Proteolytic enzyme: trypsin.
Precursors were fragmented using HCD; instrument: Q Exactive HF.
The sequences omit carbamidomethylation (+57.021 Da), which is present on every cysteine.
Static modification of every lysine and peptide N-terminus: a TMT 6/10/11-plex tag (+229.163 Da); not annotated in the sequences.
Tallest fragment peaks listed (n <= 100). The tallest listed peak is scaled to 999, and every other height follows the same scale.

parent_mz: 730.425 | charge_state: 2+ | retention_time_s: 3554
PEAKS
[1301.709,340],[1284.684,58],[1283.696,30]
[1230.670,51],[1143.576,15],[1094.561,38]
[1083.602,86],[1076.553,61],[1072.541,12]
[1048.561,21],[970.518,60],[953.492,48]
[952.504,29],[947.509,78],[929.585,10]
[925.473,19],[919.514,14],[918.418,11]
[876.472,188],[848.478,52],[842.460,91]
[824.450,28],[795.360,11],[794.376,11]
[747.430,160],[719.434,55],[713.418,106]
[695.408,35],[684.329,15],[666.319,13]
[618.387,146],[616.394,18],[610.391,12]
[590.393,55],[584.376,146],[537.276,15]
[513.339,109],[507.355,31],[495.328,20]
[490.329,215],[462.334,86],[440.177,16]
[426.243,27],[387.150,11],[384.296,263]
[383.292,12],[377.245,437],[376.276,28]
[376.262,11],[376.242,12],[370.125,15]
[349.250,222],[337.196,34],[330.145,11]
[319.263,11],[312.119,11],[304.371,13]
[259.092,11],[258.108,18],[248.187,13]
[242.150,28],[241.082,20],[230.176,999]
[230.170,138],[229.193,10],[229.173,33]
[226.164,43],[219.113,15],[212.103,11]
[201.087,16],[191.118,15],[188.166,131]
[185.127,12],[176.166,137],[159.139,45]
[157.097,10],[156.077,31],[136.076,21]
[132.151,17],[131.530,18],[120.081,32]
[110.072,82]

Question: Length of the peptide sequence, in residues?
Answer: It contains 8 residues.

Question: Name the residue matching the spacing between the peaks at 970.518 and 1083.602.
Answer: The gap equals 113.084 and corresponds to leucine or isoleucine (L/I), which has a residue mass of 113.084.

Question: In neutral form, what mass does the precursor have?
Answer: Computed: 1458.835 Da. Method: (m/z − 1.00728) × 2.

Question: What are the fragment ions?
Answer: 376.276 y1 | 970.518 y6 | 1083.602 y7 | 377.245 b1 | 490.329 b2 | 618.387 b3 | 842.460 b5 | 952.504 y6-H2O | 953.492 y6-NH3 | 824.450 b5-H2O | 349.250 a1 | 462.334 a2 | 590.393 a3 | 110.072 imm. H | 120.081 imm. F | 230.170 cleaved tag

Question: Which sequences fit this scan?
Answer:
1) FLQHSNQK	95%

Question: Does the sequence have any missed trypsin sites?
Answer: No.

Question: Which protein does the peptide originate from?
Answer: Sterol regulatory element-binding protein 1 (SREBF1, P36956), residues 372 to 379.

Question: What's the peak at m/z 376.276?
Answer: The peak at m/z 376.276 is assigned to y1, which represents the last residue (K), charge 1+.